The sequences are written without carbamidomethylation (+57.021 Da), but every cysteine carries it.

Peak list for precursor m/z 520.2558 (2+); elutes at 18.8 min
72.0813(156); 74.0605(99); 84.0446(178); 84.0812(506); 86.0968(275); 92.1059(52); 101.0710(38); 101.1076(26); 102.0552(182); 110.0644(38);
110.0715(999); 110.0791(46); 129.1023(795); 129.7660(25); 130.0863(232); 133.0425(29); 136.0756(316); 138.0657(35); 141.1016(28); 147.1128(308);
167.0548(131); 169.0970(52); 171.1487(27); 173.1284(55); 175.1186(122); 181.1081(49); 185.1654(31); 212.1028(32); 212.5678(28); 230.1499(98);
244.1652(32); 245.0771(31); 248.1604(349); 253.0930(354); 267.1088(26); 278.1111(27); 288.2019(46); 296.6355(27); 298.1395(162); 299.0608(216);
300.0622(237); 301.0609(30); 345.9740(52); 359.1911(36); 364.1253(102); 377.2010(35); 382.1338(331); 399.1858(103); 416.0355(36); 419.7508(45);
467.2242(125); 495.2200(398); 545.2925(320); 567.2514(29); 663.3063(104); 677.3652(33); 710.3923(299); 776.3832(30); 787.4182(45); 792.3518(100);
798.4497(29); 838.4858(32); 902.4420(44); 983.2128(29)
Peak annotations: y1 (147.1128); y2 (248.1604); y3 (377.2010); y5 (545.2925); y7 (787.4182); y8 (902.4420); b2 (253.0930); b3 (382.1338); b4 (495.2200); b5^2 (296.6355); b6 (663.3063); b7 (792.3518); y1-H2O (129.1023); y1-NH3 (130.0863); y2-H2O (230.1499); y3-H2O (359.1911); b3-H2O (364.1253); a4 (467.2242); int. PA-CO (141.1016); int. PA (169.0970); int. DE (245.0771); int. PAE (298.1395); int. PAET (399.1858); immonium T (74.0605); immonium E-H2O (84.0446); immonium K-NH3 (84.0812); immonium L/I (86.0968); immonium K (101.1076); immonium E (102.0552); immonium H (110.0715)
Potential peptides: {"HDEIPAETK": 0.99}
Calculated monoisotopic mass: 1038.4982 Da
Error: -1.1 ppm
Matched intensity: 73%
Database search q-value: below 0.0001
Protein match: RING-type E3 ubiquitin transferase (MEDL_63597, A0A8S3VEH5)
Precursor neutral mass: 1038.497 Da
Order taken from the database: none

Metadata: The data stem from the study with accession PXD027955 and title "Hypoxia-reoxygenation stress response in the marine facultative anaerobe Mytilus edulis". The origin of the sample is Mytilus edulis. Sample conditions: material: digestive gland mitochondria; extract: phosphoprotein enrichment; treatment: normoxic control. The enzyme used for digestion was trypsin. Which instrument? Q Exactive.